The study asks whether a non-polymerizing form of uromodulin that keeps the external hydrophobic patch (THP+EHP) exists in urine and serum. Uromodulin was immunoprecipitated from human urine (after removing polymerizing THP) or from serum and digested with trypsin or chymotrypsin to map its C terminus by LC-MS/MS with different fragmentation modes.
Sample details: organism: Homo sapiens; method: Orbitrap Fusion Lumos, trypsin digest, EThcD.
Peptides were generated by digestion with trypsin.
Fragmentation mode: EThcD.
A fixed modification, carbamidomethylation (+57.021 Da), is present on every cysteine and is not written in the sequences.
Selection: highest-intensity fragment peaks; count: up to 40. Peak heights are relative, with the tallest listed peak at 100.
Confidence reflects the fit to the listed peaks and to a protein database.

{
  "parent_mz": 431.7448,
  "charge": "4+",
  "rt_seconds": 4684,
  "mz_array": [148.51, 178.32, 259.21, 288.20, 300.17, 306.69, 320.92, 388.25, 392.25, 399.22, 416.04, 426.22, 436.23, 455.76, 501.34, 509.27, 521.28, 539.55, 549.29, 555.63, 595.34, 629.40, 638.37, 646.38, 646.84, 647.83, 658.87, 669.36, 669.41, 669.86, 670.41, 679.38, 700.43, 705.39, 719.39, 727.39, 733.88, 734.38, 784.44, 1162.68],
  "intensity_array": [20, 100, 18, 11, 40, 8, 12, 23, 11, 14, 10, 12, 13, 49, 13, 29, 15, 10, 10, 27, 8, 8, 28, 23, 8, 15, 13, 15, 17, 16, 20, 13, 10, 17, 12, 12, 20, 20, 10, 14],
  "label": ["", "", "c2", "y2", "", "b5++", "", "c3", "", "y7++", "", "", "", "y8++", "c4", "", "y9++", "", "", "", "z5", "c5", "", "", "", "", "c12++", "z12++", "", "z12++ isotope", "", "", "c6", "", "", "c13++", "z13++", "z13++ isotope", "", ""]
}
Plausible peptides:
  LKELQAMLGESVHLR (99%)
Calculated monoisotopic mass: 1722.9451 Da; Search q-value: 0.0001; Precursor neutral mass: 1722.950 Da; Order not fixed by the main ion series: L1-K2, G9-E10, S11-V12, L14-R15